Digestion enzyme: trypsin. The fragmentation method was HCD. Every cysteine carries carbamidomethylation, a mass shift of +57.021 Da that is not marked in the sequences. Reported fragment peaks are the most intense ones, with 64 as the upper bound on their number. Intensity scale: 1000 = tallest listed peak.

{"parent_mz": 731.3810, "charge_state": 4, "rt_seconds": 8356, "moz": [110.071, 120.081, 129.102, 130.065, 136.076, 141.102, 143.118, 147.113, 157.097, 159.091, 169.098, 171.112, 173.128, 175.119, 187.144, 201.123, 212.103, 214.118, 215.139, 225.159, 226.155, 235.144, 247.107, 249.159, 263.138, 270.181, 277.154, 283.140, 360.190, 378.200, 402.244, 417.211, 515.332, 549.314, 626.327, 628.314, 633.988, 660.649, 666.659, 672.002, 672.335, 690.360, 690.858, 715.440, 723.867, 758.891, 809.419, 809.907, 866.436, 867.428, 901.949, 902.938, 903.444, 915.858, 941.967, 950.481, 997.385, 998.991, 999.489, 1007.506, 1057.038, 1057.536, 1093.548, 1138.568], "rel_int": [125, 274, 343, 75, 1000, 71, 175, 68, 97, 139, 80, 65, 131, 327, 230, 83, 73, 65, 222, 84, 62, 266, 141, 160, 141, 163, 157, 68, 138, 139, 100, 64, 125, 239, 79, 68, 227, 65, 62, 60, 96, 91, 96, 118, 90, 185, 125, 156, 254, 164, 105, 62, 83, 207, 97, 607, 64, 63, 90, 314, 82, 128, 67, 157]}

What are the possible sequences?
VGLYTIYVNPANTHQFAVGGRDQFVR [confident, 99%]

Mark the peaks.
imm(H) 110.071 | imm(F) 120.081 | a2+ 129.102 | imm(Y) 136.076 | internal PA-CO 141.102 | internal GL-CO 143.118 | b2+ 157.097 | internal PA 169.098 | internal GL 171.112 | y1+ 175.119 | internal TI-CO 187.144 | internal NP 212.103 | internal VN 214.118 | internal TI 215.139 | internal YV-CO 235.144 | internal LY-CO 249.159 | internal YV 263.138 | b3+ 270.181 | internal LY 277.154 | internal NPA 283.140 | internal LYT-H2O 360.190 | internal LYT 378.200 | y4+ 549.314 | y11++ 626.327 | y17+++ 633.988 | y18+++ 672.002 | y18+++ isotope 672.335 | y12++ 690.360 | y12++ isotope 690.858 | y13++ 758.891 | y14++ 809.419 | y15++ 866.436 | y16++ 901.949 | y17-NH3++ 941.967 | y17++ 950.481 | y18-NH3++ 998.991 | y18-NH3++ isotope 999.489 | y18++ 1007.506 | y19++ 1057.038 | y19++ isotope 1057.536 | y20++ 1138.568

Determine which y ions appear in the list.
y1, y4, y11, y12, y13, y14, y15, y16, y17, y18, y19 and y20.